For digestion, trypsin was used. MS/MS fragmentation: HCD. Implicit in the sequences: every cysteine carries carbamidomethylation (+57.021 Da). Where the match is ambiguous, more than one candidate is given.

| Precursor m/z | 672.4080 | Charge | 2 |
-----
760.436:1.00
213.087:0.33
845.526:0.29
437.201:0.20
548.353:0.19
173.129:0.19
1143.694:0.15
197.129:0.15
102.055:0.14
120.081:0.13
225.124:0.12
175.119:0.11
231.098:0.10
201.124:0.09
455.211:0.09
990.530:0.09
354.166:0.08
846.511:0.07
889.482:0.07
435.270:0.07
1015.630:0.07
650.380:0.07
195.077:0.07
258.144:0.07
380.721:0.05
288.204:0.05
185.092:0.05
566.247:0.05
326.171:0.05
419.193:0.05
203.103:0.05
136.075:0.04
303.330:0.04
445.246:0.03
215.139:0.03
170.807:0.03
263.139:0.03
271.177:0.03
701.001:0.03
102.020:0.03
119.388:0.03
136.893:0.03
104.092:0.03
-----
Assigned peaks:
- 175.12: y1
- 288.20: y2
- 435.27: y3
- 845.53: y7
- 1015.63: y9
- 1143.69: y11
- 201.12: b2
- 258.14: b3
- 271.18: y2-NH3
- 173.13: a2
- 120.08: F immonium
Putative peptide: TVGAGLPIISFLR
Chance of being right: 0.99
Molecular formula: C63H106N16O16
Monoisotopic mass: 1342.7973 Da
Precursor error: +3.1 ppm
Bond coverage: 7 of 12
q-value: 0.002